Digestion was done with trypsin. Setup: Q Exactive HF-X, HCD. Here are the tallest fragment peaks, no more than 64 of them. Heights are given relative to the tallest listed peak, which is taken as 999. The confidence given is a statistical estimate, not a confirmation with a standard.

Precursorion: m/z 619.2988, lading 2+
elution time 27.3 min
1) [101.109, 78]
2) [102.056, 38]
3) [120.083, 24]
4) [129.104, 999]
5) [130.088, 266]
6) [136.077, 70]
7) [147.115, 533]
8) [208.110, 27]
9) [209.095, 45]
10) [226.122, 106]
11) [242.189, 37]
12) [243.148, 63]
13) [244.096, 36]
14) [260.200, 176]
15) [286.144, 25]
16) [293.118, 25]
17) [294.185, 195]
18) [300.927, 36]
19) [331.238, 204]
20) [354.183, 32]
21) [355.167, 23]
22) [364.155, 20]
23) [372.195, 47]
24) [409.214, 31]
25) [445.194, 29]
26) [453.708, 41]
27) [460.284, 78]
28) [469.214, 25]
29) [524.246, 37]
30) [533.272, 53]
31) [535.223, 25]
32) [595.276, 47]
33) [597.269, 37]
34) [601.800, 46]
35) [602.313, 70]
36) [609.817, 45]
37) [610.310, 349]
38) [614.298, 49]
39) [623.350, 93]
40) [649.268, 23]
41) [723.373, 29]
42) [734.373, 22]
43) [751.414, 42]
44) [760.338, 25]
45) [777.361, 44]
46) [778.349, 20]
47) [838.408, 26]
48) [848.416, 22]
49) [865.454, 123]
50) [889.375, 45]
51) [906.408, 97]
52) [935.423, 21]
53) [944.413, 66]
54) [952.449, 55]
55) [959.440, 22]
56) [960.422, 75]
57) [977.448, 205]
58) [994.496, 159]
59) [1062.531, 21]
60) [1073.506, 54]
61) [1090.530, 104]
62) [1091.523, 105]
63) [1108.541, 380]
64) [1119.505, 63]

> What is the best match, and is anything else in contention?
GDINDKAN(+0.98)DFK
Match probability: 98%

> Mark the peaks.
- 101.109: immonium K
- 120.083: immonium F
- 129.104: y1-H2O
- 130.088: y1-NH3
- 147.115: y1
- 286.144: b3
- 294.185: y2
- 409.214: y3
- 524.246: y4
- 533.272: y9²⁺
- 595.276: y5
- 723.373: y6
- 838.408: y7
- 935.423: y8-NH3
- 944.413: b9
- 952.449: y8

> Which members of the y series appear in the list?
y1, y2, y3, y4, y5, y6, y7, y8 and y9.